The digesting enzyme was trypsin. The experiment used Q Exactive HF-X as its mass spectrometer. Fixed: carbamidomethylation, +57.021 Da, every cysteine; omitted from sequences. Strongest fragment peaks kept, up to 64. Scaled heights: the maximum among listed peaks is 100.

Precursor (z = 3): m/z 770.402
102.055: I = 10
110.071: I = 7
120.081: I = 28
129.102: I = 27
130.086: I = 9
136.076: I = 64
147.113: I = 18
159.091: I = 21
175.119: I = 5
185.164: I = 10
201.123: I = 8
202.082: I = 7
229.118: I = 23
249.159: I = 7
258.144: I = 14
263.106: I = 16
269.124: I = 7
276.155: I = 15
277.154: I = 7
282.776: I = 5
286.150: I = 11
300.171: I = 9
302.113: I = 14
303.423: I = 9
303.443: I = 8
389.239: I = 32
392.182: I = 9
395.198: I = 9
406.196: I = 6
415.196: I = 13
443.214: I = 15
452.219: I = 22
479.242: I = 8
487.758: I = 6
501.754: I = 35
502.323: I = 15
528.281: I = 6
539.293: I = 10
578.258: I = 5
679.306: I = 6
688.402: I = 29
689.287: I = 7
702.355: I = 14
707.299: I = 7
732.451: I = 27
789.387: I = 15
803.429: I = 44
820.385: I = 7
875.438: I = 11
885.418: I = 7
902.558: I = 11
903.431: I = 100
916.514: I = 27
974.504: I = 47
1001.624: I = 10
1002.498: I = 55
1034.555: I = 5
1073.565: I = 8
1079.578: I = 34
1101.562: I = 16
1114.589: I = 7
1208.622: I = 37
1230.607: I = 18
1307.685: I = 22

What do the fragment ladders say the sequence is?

The precursor, m/z 770.402 with charge state 3+, has neutral mass 2308.184 Da.

Stepping through the y ions from the C-terminus, beginning from water plus a proton (19.018):
y1 147.113: +128.095 = K
y2 276.155: +129.042 = E
y3 389.239: +113.084 = L/I
y4 502.323: +113.084 = L/I
y5 688.402: +186.079 = W
y6 803.429: +115.027 = D
y7 916.514: +113.085 = L/I
y8 1079.578: +163.064 = Y
y9 1208.622: +129.044 = E
y10 1307.685: +99.063 = V
From the last y ion to the whole peptide (MH+): 1001.51 = residues not identified by this step

b ladder as read from the N-terminus, with a proton (1.007) as the base:
b2 286.150: +285.143 = a gap consistent with E + R, or V + W
b 539.293: +253.143 = a gap consistent with P + R
b 702.355: +163.062 = Y
b 789.387: +87.032 = S
b 903.431: +114.044 = N
b 1002.498: +99.067 = V
b 1101.562: +99.064 = V
b 1230.607: +129.045 = E

The steps fix (285.143 Da)(253.143 Da)YSNVVEYLDWLLEK, where a mass stands for residues that they leave open. L = Leu or Ile.

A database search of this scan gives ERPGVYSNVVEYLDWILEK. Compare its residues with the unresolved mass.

285.143 Da is ER, whose residues add up to 285.144.
253.143 Da is PGV, whose residues add up to 253.143.
Whole peptide: calculated 2308.174 Da, measured 2308.184.

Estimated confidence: 99%
Annotation:
ion	m/z
a1	102.055
y1-H2O	129.102
y1-NH3	130.086
immonium Y	136.076
y1	147.113
immonium W	159.091
int VE-CO	201.123
int SN	202.082
int VE	229.118
int YL-CO	249.159
y2-H2O	258.144
b2-NH3	269.124
y2	276.155
int YL	277.154
b2	286.150
int WI	300.171
int DW	302.113
y3	389.239
int VEY	392.182
b7(2+)	395.198
int EYL	406.196
int LDW	415.196
b8-H2O(2+)	443.214
b8(2+)	452.219
b9(2+)	501.754
y4	502.323
int LDWI	528.281
b5	539.293
int YLDW	578.258
y5	688.402
b6	702.355
b7	789.387
y6	803.429
a8	875.438
b8-H2O	885.418
b8	903.431
y7	916.514
a9	974.504
b9	1002.498
y8	1079.578
b10	1101.562
y9	1208.622
b11	1230.607
y10	1307.685